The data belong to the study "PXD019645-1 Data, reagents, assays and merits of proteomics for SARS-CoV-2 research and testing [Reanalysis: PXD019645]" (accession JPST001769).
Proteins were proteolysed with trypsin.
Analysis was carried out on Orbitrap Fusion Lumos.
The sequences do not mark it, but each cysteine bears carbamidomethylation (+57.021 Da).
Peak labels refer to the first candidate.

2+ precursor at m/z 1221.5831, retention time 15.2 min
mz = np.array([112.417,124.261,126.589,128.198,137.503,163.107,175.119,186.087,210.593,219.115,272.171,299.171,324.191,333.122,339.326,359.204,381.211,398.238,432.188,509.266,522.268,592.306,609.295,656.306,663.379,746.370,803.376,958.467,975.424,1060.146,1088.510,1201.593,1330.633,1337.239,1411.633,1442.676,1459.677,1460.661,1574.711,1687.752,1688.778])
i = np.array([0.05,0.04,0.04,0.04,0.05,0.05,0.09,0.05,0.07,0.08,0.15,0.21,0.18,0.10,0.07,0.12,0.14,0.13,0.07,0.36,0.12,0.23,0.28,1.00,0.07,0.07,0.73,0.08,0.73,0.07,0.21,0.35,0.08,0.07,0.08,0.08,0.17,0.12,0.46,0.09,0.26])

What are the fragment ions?
175.12 (y1) | 272.17 (y2) | 359.20 (y3) | 522.27 (y4) | 609.30 (y5) | 803.38 (y7) | 975.42 (y9) | 1088.51 (y10) | 1201.59 (y11) | 1330.63 (y12) | 1459.68 (y13) | 1574.71 (y14) | 324.19 (b3) | 381.21 (b4) | 509.27 (b5) | 656.31 (b6) | 592.31 (b6-CH4SO) | 186.09 (int(GQ)) | 299.17 (int(LGQ)) | 333.12 (int(GQM[+15.9949])) | 398.24 (int(VLGQ)) | 432.19 (int(GQM[+15.9949]V))

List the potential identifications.
#1 [-17.0265]-QVLGQM[+15.9949]VIDEELLGDGHSYSPR - 99%